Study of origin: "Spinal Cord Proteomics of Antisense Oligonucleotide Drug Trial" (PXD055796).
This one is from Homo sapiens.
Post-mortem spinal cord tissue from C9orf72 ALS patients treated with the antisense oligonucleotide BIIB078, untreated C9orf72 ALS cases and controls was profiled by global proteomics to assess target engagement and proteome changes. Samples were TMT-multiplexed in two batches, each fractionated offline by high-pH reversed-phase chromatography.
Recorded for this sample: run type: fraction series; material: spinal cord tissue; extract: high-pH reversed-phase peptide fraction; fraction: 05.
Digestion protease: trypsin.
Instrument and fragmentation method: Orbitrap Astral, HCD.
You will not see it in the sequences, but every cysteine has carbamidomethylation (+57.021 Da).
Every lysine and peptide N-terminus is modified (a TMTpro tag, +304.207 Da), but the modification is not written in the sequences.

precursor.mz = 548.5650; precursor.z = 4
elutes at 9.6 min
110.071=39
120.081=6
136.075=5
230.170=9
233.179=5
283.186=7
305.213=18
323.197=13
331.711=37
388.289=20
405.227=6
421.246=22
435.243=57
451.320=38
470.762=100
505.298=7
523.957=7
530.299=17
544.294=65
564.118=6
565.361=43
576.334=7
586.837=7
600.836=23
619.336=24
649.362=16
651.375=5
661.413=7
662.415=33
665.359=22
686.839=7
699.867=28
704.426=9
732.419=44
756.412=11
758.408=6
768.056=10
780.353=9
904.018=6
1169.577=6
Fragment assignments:
ion	m/z
y1+	451.320
y2+	565.361
y2++	283.186
y3+	662.415
y3++	331.711
b2+	505.298
b3+	619.336
b4+	732.419
b5++	435.243
b6++	470.762
b7++	544.294
b8++	600.836
b9++	665.359
y3-NH3++	323.197
b10-H2O++	699.867
b11-H2O++	756.412
a4+	704.426
immonium H	110.071
immonium F	120.081
cleaved tag	305.213
ID: EANIHAFIESLPNK, firm, 99%
Modified residues: only the fixed ones; Monoisotopic mass: 2190.2294 Da; Error: +0.7 ppm; Intensity explained: 77%; Bonds covered: 11 of 13; Precursor neutral mass: 2190.231 Da; Residues whose order the peaks leave open: E1-A2, S10-L11